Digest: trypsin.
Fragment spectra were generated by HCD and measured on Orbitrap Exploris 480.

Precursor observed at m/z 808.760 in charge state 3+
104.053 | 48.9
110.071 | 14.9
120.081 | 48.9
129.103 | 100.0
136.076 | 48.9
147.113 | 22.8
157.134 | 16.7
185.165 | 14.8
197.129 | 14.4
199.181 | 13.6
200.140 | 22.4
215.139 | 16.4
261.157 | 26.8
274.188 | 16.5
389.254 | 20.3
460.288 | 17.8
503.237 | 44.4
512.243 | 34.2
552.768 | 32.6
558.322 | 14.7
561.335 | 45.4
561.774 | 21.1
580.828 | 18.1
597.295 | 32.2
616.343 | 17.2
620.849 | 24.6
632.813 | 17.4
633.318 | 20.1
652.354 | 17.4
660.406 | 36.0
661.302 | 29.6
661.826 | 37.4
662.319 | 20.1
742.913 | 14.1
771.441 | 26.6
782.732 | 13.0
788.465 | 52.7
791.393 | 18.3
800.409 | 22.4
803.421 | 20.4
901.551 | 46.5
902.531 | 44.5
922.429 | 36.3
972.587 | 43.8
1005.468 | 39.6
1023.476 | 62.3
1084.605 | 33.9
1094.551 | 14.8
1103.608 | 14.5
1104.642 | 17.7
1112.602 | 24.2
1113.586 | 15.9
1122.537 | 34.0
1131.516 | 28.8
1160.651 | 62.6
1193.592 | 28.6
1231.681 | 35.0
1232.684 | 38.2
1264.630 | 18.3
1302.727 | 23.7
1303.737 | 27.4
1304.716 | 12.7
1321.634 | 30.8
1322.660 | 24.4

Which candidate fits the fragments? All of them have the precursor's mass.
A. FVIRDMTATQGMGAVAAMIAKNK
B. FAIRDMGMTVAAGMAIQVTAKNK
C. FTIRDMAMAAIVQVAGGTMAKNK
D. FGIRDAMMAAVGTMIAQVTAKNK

Final answer: B, FAIRDMGMTVAAGMAIQVTAKNK.

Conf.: 99%
Matched peaks: 147.11 = y1, 261.16 = y2, 389.25 = y3, 460.29 = y4, 561.34 = y5, 660.41 = y6, 788.47 = y7, 901.55 = y8, 972.59 = y9, 1160.65 = y11, 580.83 = y11++, 1231.68 = y12, 616.34 = y12++, 1302.73 = y13, 791.39 = b7, 922.43 = b8, 1023.48 = b9, 512.24 = b9++, 1122.54 = b10, 561.77 = b10++, 1193.59 = b11, 597.30 = b11++, 1264.63 = b12, 632.81 = b12++, 1321.63 = b13, 129.10 = y1-H2O, 771.44 = y7-NH3, 742.91 = y15-H2O++, 1005.47 = b9-H2O, 503.24 = b9-H2O++, 552.77 = b10-H2O++, 1094.55 = a10, 200.14 = int. AK, 104.05 = imm M, 120.08 = imm F, 633.32 = b12++ M+1, 1232.68 = y12 M+1, 1303.74 = y13 M+1